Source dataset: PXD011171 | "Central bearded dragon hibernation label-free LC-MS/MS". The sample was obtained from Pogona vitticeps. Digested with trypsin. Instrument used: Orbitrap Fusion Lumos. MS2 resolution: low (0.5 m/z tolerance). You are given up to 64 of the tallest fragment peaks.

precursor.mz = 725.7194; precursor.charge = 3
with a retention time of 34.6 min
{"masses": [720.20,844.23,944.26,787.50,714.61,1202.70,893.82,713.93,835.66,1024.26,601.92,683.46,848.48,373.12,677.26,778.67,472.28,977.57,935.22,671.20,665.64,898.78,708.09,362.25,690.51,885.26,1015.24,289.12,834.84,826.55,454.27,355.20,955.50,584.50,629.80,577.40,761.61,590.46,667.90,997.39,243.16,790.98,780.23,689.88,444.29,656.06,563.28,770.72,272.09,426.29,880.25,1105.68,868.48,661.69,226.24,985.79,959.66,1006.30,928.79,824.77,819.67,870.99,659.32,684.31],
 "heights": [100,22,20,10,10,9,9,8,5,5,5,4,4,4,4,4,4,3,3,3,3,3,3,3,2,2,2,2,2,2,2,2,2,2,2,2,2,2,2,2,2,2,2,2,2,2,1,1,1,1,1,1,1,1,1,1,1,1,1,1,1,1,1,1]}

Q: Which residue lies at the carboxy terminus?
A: K (lysine).

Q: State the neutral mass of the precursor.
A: The m/z less the proton mass (1.00728), all multiplied by 3, is 2174.136 Da.

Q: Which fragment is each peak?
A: y3+ (362.25), y6+ (690.51), y8+ (848.48), y9+ (977.57), y10+ (1105.68), y11+ (1202.70), y11++ (601.92), y14++ (787.50), y15++ (844.23), y16++ (893.82), y17++ (944.26), y18++ (1024.26), b2+ (289.12), b12++ (708.09), y13-H2O++ (713.93), y13-NH3++ (714.61), y17-H2O++ (935.22), b3-NH3+ (373.12)

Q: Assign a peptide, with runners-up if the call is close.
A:
1. QC(cam)TVLENKPKESALSKSQK - secure

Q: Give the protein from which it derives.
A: Protein phosphatase 1 regulatory subunit 1B (PPP1R1B, A0A6J0U2M2), residues 152 to 170.

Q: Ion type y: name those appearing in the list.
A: y3, y6, y8, y9, y10, y11, y14, y15, y16, y17 and y18.